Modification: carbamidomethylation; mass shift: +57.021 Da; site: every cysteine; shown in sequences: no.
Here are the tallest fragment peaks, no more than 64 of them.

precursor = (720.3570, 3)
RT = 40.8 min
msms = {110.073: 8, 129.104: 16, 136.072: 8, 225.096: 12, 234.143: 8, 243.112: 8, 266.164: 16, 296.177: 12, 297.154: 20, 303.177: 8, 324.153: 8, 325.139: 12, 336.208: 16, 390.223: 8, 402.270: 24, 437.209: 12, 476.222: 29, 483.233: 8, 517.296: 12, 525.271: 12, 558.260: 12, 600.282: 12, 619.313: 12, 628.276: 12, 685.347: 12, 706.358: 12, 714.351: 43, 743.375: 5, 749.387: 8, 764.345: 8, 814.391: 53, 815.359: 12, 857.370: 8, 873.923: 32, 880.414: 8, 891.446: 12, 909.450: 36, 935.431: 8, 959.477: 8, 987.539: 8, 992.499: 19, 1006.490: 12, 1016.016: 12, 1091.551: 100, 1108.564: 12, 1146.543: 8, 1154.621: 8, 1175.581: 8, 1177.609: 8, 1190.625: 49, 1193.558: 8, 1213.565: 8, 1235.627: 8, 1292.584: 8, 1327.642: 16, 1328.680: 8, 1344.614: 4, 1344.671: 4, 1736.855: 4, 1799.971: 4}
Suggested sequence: QGGVASGFQHVVTNEMDVKR
P(correct): 0.90
Modifications: none | Monoisotopic mass: 2158.0589 Da | Error: -4.5 ppm | Neutral mass: 2158.049 Da
Marked peaks:
  110.073 immonium H
  225.096 b3-H2O
  243.112 b3
  336.208 int. HVV
  437.209 y7-H2O^2
  476.222 b10-H2O^2
  714.351 precursor-H2O^3
  814.391 b9-H2O
  815.359 b9-NH3
  873.923 y15^2
  891.446 y7
  909.450 y16^2
  992.499 y8
  1016.016 y19^2
  1091.551 y9
  1190.625 y10

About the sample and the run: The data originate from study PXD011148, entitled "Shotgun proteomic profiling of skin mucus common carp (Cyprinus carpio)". The analysed material came from Cyprinus carpio. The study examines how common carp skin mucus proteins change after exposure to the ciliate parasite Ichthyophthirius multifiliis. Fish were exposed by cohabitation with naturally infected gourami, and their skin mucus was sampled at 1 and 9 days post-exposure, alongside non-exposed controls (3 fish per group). Protease for the digest: trypsin. MS used: TripleTOF 5600.